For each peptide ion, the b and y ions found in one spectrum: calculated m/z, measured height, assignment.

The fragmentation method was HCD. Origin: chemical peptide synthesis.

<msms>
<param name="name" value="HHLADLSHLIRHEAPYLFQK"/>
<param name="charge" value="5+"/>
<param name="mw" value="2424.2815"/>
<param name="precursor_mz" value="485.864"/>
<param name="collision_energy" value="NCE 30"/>
<moz>147.113 194.608 211.624 230.127 268.166 275.125 275.171 287.640 387.698 388.209 398.224 422.240 456.228 477.597 512.770 520.611 535.324 544.290 551.307 569.312 574.273 576.641 630.996 647.362 656.355 680.034 687.357 698.387 701.385 715.892 774.389 780.413 795.440 815.932 866.477 945.990</moz>
<intensity>12 2 4 3 3 29 10 3 1 9 12 45 10 6 4 37 31 100 4 1 11 22 10 5 4 1 3 11 4 3 6 6 12 22 1 2</intensity>
<ion>"y1+" "b3++" "y3++" "b4++" "y4++" "b2+" "y2+" "b5++" "b7++" "b3+" "y6++" "y3+" "b8++" "b12+++" "b9++" "b13+++" "y4+" "b14+++" "y13+++" "b10++" "b5+" "b15+++" "b16+++" "b11++" "y16+++" "y17+++" "b6+" "y5+" "y11++" "b12++" "b7+" "b13++" "y6+" "b14++" "y7+" "b16++"</ion>
</msms>

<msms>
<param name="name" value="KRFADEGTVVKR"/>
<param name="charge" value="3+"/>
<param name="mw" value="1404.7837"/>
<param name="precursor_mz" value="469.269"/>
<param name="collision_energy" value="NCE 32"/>
<moz>175.119 201.645 251.179 252.158 285.203 301.703 303.214 309.672 330.214 374.193 394.735 402.282 402.704 432.272 452.248 453.227 501.351 502.762 503.309 552.296 602.398 618.336 639.352 659.420 747.378 788.462 804.400 903.489 905.448 1004.516 1103.584</moz>
<intensity>33 4 15 1 4 11 30 18 17 6 10 100 8 2 3 10 68 4 7 2 26 42 3 33 15 7 16 2 11 4 1</intensity>
<ion>"y1+" "y3++" "y4++" "b4++" "b2+" "y5++" "y2+" "b5++" "y6++" "b6++" "y7++" "y3+" "b7++" "b3+" "y8++" "b8++" "y4+" "b9++" "b4+" "b10++" "y5+" "b5+" "y11++" "y6+" "b6+" "y7+" "b7+" "y8+" "b8+" "b9+" "b10+"</ion>
</msms>

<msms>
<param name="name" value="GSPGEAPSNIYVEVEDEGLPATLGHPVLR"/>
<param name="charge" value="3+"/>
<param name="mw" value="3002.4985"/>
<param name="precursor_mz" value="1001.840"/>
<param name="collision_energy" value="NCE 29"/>
<moz>175.119 288.203 299.135 428.178 446.772 482.290 484.324 499.215 530.817 587.359 615.870 621.383 678.405 680.391 737.904 791.489 851.960 892.536 910.427 916.481 963.573 966.015 1047.547 1060.626 1104.089 1161.110 1172.558 1204.626 1230.732 1253.153 1288.671 1301.601 1353.193 1359.774 1381.703 1474.801 1603.844 1702.912 1831.955 1931.023</moz>
<intensity>6 3 7 6 3 2 26 14 51 2 3 5 20 3 1 8 2 8 3 4 5 3 8 100 2 2 2 2 9 31 11 1 2 4 3 5 6 2 3 1</intensity>
<ion>"y1+" "y2+" "b4+" "b5+" "y8++" "y9++" "y4+" "b6+" "y10++" "y11++" "y12++" "y5+" "y6+" "y13++" "y14++" "y7+" "y16++" "y8+" "b10+" "y17++" "y9+" "y18++" "y19++" "y10+" "y20++" "y21++" "b12+" "y22++" "y12+" "y23++" "y24++" "b13+" "y25++" "y13+" "y26++" "y14+" "y15+" "y16+" "y17+" "y18+"</ion>
</msms>

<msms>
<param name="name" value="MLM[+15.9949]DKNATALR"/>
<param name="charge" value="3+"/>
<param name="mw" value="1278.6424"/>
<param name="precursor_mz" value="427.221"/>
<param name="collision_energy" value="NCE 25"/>
<moz>175.119 230.648 245.132 288.203 359.240 375.170 387.235 392.167 410.688 444.749 460.288 461.212 507.194 518.266 531.325 574.808 635.289 645.368 749.332 773.463 820.369 888.490</moz>
<intensity>6 2 12 6 22 2 4 3 3 9 30 1 2 100 16 76 3 13 3 2 2 4</intensity>
<ion>"y1+" "y4++" "b2+" "y2+" "y3+" "b6++" "y7++" "b3+" "b7++" "y8++" "y4+" "b8++" "b4+" "y9++" "y5+" "y10++" "b5+" "y6+" "b6+" "y7+" "b7+" "y8+"</ion>
</msms>

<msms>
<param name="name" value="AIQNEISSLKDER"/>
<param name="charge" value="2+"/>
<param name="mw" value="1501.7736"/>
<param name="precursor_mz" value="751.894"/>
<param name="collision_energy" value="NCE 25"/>
<moz>175.119 185.128 304.162 313.187 419.188 427.230 547.283 556.273 595.804 659.833 669.357 716.376 747.400 834.432 947.516 1076.558 1190.601 1199.627 1318.660</moz>
<intensity>13 12 100 15 12 3 10 30 12 88 11 6 17 59 38 14 40 69 13</intensity>
<ion>"y1+" "b2+" "y2+" "b3+" "y3+" "b4+" "y4+" "b5+" "y10++" "y11++" "b6+" "y12++" "y6+" "y7+" "y8+" "y9+" "y10+" "b11+" "y11+"</ion>
</msms>

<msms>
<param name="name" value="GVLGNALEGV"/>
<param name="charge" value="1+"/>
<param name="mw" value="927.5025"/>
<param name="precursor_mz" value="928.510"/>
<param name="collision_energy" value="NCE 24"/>
<moz>270.181 304.150 327.203 417.234 441.246 488.271 512.283 602.314 625.367 659.336 754.409 772.420 811.431</moz>
<intensity>3 4 1 7 9 12 47 8 39 28 100 57 28</intensity>
<ion>"b3+" "y3+" "b4+" "y4+" "b5+" "y5+" "b6+" "y6+" "b7+" "y7+" "b8+" "y8+" "b9+"</ion>
</msms>

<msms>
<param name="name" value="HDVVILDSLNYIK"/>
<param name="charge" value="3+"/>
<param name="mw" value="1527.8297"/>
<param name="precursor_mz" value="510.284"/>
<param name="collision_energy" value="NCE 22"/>
<moz>147.113 260.197 282.661 339.203 352.162 369.213 396.716 426.727 451.230 483.269 537.303 564.314 635.327 650.387 677.398 737.419 792.425 852.446 879.457 965.530</moz>
<intensity>11 3 3 11 6 3 3 6 49 9 23 100 6 14 11 34 9 66 6 14</intensity>
<ion>"y1+" "y2+" "b5++" "b6++" "b3+" "y6++" "b7++" "y7++" "b4+" "y8++" "y4+" "b5+" "b11++" "y5+" "b6+" "y6+" "b7+" "y7+" "b8+" "y8+"</ion>
</msms>